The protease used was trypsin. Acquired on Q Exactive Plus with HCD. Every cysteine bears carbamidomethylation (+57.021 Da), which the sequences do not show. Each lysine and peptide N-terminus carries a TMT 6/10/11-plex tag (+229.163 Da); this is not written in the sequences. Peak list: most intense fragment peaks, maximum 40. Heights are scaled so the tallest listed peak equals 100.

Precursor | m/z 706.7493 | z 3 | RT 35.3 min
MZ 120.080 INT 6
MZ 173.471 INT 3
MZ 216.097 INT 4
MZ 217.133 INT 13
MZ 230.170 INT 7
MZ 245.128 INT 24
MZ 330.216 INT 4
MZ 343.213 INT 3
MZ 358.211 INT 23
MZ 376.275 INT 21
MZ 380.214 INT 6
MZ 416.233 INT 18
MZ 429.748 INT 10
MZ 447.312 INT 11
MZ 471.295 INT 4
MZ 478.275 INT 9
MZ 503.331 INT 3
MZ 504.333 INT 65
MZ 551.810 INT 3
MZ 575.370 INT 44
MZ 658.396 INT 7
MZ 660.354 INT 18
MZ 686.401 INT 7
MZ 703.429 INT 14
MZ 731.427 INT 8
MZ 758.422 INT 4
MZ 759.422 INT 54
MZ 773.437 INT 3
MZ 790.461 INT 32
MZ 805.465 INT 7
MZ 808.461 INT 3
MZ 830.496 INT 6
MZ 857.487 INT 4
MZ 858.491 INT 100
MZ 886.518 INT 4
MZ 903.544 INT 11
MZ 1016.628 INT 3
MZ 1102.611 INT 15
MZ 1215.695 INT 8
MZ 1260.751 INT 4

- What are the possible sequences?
  ADPFVVPFLLSQAGAK
Probability correct: 99%

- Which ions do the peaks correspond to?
  120.08 is imm(F), 216.10 is internal-SQ, 217.13 is internal-PF-CO, 230.17 is whole tag, 245.13 is internal-PF, 358.21 is internal-PFL, 376.28 is y1, 416.23 is b2, 447.31 is y2, 471.30 is internal-PFLL, 504.33 is y3, 575.37 is y4, 660.35 is b4, 686.40 is y5-NH3, 703.43 is y5, 731.43 is a5, 759.42 is b5, 773.44 is y6-NH3, 790.46 is y6, 830.50 is a6, 858.49 is b6, 886.52 is y7-NH3, 903.54 is y7, 1016.63 is y8, 1102.61 is b8, 1215.70 is b9, 1260.75 is y10